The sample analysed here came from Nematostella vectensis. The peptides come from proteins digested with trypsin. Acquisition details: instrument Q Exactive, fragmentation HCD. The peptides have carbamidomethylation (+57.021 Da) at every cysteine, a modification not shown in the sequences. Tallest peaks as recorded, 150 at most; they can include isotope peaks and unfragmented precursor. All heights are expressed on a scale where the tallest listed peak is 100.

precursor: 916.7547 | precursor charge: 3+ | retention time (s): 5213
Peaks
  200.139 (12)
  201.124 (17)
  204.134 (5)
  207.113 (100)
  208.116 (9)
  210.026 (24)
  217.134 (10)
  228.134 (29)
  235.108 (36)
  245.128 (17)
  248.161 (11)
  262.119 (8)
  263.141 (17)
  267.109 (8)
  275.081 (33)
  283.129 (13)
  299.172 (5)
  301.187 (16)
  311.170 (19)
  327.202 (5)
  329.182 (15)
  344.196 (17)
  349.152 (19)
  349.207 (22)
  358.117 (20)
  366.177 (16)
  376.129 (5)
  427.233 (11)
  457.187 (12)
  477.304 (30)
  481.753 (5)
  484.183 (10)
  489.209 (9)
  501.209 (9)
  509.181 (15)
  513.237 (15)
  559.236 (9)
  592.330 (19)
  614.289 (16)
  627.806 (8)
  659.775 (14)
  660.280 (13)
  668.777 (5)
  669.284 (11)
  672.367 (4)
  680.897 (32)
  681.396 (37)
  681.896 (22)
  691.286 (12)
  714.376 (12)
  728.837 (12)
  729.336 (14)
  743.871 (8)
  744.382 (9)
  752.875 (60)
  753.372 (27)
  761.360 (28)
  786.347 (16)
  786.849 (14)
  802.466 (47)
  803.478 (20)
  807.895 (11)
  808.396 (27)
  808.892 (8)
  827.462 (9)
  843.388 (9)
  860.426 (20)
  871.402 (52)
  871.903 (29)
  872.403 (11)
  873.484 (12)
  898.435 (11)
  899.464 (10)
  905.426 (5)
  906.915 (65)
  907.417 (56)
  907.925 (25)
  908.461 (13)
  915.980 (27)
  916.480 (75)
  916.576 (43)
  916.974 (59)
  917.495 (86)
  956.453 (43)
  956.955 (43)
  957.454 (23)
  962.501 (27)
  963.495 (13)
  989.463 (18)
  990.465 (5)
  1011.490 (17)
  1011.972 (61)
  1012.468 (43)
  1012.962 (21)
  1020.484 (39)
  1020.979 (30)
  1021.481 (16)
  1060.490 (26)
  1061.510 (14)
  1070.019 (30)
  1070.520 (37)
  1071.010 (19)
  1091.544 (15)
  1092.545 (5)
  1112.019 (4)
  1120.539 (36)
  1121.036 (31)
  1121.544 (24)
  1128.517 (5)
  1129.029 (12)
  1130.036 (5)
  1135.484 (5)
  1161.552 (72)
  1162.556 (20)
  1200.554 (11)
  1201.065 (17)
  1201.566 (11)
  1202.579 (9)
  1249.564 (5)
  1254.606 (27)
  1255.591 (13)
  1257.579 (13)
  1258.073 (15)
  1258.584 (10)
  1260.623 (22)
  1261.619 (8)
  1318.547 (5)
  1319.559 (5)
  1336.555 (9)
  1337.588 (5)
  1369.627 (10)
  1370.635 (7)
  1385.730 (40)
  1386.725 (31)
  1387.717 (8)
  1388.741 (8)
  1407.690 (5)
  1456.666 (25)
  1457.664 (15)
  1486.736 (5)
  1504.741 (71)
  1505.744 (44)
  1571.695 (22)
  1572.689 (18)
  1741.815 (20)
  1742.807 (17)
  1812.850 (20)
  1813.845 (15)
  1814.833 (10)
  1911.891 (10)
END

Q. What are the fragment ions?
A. 200.14 int. VQ-CO; 201.12 int. TV; 207.11 a2; 208.12 a2 isotope; 228.13 int. VQ; 235.11 b2; 248.16 y2; 262.12 int. FN; 275.08 int. NC; 299.17 int. QVA; 311.17 int. TVQ-H2O; 327.20 int. VQV; 329.18 int. TVQ; 349.15 b3; 349.21 y3; 358.12 int. NCT-H2O; 376.13 int. NCT; 477.30 y4; 481.75 y8 2+; 509.18 b4; 592.33 y5; 627.81 y10 2+; 691.29 b6-H2O; 728.84 y12 2+; 729.34 y12 2+ isotope; 786.35 y13 2+; 786.85 y13 2+ isotope; 802.47 y7; 871.40 y15 2+; 871.90 y15 2+ isotope; 872.40 y15 2+ 2nd isotope; 906.92 y16 2+; 907.42 y16 2+ isotope; 907.93 y16 2+ 2nd isotope; 956.45 y17 2+; 956.96 y17 2+ isotope; 957.45 y17 2+ 2nd isotope; 962.50 y8; 989.46 b9-H2O; 990.47 b9-H2O isotope; 1011.49 y18-H2O 2+; 1011.97 y18-NH3 2+; 1012.47 y18-NH3 2+ isotope; 1012.96 y18-NH3 2+ 2nd isotope; 1020.48 y18 2+; 1020.98 y18 2+ isotope; 1021.48 y18 2+ 2nd isotope; 1061.51 y19-NH3 2+; 1070.02 y19 2+; 1070.52 y19 2+ isotope; 1091.54 y9; 1092.55 y9 isotope; 1120.54 y20 2+; 1121.04 y20 2+ isotope; 1121.54 y20 2+ 2nd isotope; 1200.55 y21 2+; 1201.07 y21 2+ isotope; 1201.57 y21 2+ 2nd isotope; 1254.61 y10; 1257.58 y22 2+; 1258.07 y22 2+ isotope; 1258.58 y22 2+ 2nd isotope; 1369.63 y11; 1370.64 y11 isotope; 1456.67 y12; 1457.66 y12 isotope; 1571.70 y13; 1572.69 y13 isotope; 1741.82 y15; 1742.81 y15 isotope; 1812.85 y16; 1813.85 y16 isotope; 1814.83 y16 2nd isotope; 1911.89 y17

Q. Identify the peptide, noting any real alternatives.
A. {"SFNCTVQVAGLDSDYECPIDKTTK": "high"}

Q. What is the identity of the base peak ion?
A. m/z: 207.113 | Ion: a2 | Description: the first 2 residues (SF), charge 1+, minus CO

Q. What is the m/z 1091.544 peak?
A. For m/z 1091.544, the assignment is y9: the last 9 residues (ECPIDKTTK), charge 1+.

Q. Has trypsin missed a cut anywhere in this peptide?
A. Uncut after K21; total 1.

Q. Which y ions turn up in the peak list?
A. y2, y3, y4, y5, y7, y8, y9, y10, y11, y12, y13, y15, y16, y17, y18, y19, y20, y21 and y22.